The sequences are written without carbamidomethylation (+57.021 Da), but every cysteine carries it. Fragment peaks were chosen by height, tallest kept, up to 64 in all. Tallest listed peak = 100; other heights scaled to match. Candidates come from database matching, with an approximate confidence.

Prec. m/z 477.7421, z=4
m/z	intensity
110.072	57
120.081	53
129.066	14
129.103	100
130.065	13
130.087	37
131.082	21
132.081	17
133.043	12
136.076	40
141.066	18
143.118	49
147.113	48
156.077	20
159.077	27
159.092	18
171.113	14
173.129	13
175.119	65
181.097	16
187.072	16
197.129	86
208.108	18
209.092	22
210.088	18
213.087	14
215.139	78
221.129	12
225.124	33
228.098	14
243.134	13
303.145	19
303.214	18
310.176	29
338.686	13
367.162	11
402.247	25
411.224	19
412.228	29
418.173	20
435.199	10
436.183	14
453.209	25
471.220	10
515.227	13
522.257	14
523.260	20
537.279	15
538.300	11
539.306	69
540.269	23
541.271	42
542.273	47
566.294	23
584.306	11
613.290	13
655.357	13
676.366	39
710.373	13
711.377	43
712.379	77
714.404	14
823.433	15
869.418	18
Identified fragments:
175.119	y1
402.247	y3
539.306	y4
676.366	y5
338.686	y5++
823.433	y6
613.290	y10++
471.220	b5
584.306	b6
208.108	b2-H2O
209.092	b2-NH3
367.162	b4-NH3
453.209	b5-H2O
566.294	b6-H2O
110.072	immonium H
120.081	immonium F
Matches:
#1 QPGTSLVDADTFHHQVR 0.99
Calculated monoisotopic mass: 1906.9286 Da; Error: +5.6 ppm; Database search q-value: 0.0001; Protein: Emerin (Emd, O08579); Species: Mus musculus; Neutral mass: 1906.939 Da; Order not shown by the fragments: Q1-S5, D8-T11, Q15-V16

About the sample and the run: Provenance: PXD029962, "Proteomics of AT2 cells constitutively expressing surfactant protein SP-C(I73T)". Biological source: Mus musculus. Experimental condition: strain: C57BL/6J; material: isolated lung alveolar type 2 cells; genotype: Sftpc I73T knock-in with Emc3 deletion in AT2 cells (I73T/CreERT;Emc3 flox/flox). Proteins were cut into peptides with trypsin. Instrument and fragmentation method: Q Exactive HF, HCD.